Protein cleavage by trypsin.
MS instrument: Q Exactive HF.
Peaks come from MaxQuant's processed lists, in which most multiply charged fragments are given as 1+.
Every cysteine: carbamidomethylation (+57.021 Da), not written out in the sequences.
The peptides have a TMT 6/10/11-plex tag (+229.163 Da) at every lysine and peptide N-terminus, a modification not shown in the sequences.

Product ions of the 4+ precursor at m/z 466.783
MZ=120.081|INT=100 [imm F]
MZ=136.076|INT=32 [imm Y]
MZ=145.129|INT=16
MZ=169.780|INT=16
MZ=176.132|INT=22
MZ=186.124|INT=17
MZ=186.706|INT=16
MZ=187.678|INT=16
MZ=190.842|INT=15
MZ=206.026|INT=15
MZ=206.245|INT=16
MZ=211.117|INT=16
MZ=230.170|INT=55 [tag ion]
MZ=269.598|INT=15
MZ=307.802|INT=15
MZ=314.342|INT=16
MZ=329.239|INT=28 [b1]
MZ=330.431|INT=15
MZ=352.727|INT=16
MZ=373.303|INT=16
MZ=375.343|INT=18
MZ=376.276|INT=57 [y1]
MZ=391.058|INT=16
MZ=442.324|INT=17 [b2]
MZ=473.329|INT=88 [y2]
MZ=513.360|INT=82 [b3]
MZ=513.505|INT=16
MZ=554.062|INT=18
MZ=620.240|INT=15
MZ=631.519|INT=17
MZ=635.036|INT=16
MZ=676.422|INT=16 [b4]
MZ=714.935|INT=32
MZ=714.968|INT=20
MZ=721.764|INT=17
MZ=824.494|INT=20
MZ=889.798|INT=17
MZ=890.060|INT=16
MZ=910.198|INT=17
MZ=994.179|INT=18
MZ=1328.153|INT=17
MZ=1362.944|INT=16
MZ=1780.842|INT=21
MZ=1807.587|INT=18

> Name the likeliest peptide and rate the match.
1. VIAYFANVAVNPK - 0.99

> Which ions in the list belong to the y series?
y1 and y2.

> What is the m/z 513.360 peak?
m/z 513.360 is b3: the first 3 residues (VIA), charge 1+.

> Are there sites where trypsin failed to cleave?
None present.

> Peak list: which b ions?
b1, b2, b3 and b4.